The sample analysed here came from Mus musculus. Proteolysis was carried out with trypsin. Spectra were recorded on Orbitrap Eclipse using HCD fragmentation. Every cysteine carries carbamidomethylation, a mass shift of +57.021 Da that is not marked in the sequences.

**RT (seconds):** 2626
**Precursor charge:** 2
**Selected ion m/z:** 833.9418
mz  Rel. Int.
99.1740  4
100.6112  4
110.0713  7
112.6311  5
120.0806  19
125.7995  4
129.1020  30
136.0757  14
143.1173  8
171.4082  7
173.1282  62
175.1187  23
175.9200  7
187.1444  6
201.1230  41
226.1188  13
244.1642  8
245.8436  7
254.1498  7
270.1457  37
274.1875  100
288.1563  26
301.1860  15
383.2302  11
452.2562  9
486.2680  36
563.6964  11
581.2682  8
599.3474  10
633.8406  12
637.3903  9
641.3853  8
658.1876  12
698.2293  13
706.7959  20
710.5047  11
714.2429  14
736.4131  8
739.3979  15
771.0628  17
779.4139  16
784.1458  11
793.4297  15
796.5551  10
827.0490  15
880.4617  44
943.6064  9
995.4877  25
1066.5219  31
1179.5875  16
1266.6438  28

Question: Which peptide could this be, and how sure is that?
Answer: SLSLSLADSGHLPDVR [very high, 99%]

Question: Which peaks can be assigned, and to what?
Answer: {"110.07": "immonium H", "173.13": "a2", "175.12": "y1", "201.12": "b2", "270.15": "b3-H2O", "274.19": "y2", "288.16": "b3", "383.23": "b4-H2O", "486.27": "y4", "599.35": "y5", "736.41": "y6", "793.43": "y7", "880.46": "y8", "995.49": "y9", "1066.52": "y10", "1266.64": "y12"}

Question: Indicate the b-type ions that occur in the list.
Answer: b2 and b3.

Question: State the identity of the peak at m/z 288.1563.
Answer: m/z 288.1563 is b3: the first 3 residues (SLS), charge 1+.

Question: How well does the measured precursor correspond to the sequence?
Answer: Expected m/z 833.9416; deviation +0.3 ppm.

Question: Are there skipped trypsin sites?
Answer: No site was missed.